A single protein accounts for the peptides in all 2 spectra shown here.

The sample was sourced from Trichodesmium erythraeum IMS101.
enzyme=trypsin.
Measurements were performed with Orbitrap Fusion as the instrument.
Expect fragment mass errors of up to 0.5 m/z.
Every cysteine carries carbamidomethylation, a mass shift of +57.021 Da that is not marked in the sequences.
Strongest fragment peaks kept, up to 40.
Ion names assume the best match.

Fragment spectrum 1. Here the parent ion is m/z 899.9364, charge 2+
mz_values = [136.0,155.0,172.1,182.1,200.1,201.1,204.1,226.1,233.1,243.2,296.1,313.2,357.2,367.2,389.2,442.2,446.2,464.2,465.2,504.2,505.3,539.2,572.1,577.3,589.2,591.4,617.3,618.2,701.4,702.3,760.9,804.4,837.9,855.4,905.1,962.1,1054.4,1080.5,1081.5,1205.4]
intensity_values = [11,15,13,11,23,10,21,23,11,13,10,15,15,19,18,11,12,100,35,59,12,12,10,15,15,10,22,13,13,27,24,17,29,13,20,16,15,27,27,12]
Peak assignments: imm(Y) (136.0), a2 (172.1), b2-H2O (182.1), b2 (200.1), y2 (204.1), b3-NH3 (296.1), b3 (313.2), y3 (367.2), b4 (442.2), y4-H2O (446.2), y4 (464.2), y4 isotope (465.2), b5-NH3 (539.2), y5 (577.3), b6-H2O (701.4), b6-NH3 (702.3), y7 (855.4), y9 (1080.5), b10-NH3 (1205.4)
Candidates, best first:
* QAIENYPQYDIPYGK (prob. 99%)

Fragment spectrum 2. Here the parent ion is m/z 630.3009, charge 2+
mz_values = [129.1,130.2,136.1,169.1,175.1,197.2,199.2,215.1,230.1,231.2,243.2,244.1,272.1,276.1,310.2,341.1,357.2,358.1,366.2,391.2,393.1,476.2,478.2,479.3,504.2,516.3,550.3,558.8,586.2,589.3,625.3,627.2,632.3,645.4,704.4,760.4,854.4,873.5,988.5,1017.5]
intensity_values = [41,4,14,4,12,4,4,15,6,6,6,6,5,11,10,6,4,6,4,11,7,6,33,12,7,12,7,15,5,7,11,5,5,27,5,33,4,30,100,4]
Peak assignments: y1-H2O (129.1), imm(Y) (136.1), a2 (215.1), b2 (243.2), y2 (310.2), b3-NH3 (341.1), b3 (358.1), y4 (478.2), y4 isotope (479.3), y5 (625.3), y8 (1017.5)
Candidates, best first:
* IEDNYFPAYK (prob. 99%)

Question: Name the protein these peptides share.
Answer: Glycosyl transferase, family 2 (Tery_2707, Q111C8).

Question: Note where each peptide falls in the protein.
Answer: IEDNYFPAYK (40-49), QAIENYPQYDIPYGK (515-529).

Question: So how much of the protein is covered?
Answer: The peptides cover 25 of the 1486 residues, i.e. 2%.